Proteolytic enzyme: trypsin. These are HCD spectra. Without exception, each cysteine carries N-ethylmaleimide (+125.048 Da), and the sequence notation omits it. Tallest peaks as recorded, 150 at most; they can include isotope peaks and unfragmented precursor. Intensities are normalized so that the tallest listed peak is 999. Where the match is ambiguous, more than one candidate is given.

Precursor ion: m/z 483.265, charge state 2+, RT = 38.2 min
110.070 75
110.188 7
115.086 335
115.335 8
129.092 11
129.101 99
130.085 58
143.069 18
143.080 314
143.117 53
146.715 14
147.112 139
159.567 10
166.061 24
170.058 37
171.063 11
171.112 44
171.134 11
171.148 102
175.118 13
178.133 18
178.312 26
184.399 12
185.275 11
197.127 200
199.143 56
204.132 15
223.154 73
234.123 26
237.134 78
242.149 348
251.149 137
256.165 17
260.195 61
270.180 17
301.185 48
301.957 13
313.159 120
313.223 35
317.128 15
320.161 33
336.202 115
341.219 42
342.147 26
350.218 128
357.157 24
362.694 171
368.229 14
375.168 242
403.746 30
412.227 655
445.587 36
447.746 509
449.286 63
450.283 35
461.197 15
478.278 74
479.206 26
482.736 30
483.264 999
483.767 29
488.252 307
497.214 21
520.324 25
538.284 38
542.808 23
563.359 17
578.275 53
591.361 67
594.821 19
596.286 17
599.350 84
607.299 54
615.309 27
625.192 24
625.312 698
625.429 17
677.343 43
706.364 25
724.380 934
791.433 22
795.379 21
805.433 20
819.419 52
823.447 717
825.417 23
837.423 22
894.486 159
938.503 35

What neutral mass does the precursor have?
Neutral mass = 2 × (m/z − 1.00728) = 964.515 Da.

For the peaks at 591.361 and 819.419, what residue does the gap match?
Observed 228.058, residue mass 228.057, matched to cysteine (C) with N-ethylmaleimide.

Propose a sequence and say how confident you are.
AAVVHLCK
Confidence in the match: 0.99
Could also be: -

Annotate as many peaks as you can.
110.070 = imm. H, 115.086 = a2, 129.101 = y1-H2O, 130.085 = y1-NH3, 143.080 = b2, 143.117 = internal AV-CO, 147.112 = y1, 171.112 = internal AV, 171.148 = internal VV-CO, 199.143 = internal VV, 223.154 = internal HL-CO, 237.134 = internal VH, 242.149 = b3, 251.149 = internal HL, 270.180 = internal AVV, 313.159 = y4^2, 313.223 = a4, 336.202 = internal VVH, 341.219 = b4, 342.147 = internal LC, 350.218 = internal VHL, 357.157 = y2-H2O, 362.694 = y5^2, 375.168 = y2, 412.227 = y6^2, 447.746 = y7^2, 449.286 = internal VVHL, 450.283 = a5, 478.278 = b5, 479.206 = internal HLC, 483.264 = precursor^2, 483.767 = precursor^2 M+1, 488.252 = y3, 578.275 = internal VHLC, 591.361 = b6, 607.299 = y4-H2O, 625.312 = y4, 724.380 = y5, 819.419 = b7, 823.447 = y6, 894.486 = y7

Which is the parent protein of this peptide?
Syntaxin 1B/2/3 (Rt10032_c02g0951, A0A511KC08, Rhodotorula toruloides), residues 828 to 835 (other genes whose proteins hold it: 3).

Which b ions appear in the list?
b2, b3, b4, b5, b6 and b7.

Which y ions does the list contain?
y1, y2, y3, y4, y5, y6 and y7.

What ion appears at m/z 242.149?
The peak at m/z 242.149 is b3: the first 3 residues (AAV), charge 1+.